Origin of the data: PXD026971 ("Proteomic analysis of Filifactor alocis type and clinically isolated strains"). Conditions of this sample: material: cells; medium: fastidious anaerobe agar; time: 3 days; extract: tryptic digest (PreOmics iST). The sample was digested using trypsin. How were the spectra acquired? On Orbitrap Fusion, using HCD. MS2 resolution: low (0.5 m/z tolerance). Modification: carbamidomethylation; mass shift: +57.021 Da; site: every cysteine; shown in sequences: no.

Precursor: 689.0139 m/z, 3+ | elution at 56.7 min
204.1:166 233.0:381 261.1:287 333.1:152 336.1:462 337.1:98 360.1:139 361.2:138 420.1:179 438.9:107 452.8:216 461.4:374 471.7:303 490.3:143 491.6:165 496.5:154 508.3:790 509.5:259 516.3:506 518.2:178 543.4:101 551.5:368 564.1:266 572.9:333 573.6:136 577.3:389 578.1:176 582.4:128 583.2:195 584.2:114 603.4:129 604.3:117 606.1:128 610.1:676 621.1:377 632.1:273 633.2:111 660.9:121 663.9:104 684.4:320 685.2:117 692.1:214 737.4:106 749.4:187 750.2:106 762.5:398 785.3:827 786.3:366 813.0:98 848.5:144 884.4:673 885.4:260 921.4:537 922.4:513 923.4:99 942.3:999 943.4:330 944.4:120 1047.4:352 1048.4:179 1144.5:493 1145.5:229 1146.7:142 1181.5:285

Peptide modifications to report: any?
No reportable modification.

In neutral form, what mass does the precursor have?
2064.020 Da, which is the difference m/z − 1.00728 multiplied by 3.

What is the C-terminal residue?
Lysine, K.

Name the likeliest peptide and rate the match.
{"IAHSVLQGDPYVTTYSEGK": 0.99}

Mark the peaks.
204.1: y2+
333.1: y3+
420.1: y4+
461.4: b9++
490.3: b5-H2O+
508.3: b5+
509.5: b5+ isotope
572.9: y10++
582.4: b11-H2O++
583.2: y5+
603.4: b6-H2O+
684.4: y6+
685.2: y6+ isotope
749.4: b7+
750.2: b7+ isotope
785.3: y7+
786.3: y7+ isotope
884.4: y8+
885.4: y8+ isotope
921.4: b9+
1047.4: y9+
1048.4: y9+ isotope
1144.5: y10+
1145.5: y10+ isotope
1181.5: b11+

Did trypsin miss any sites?
None.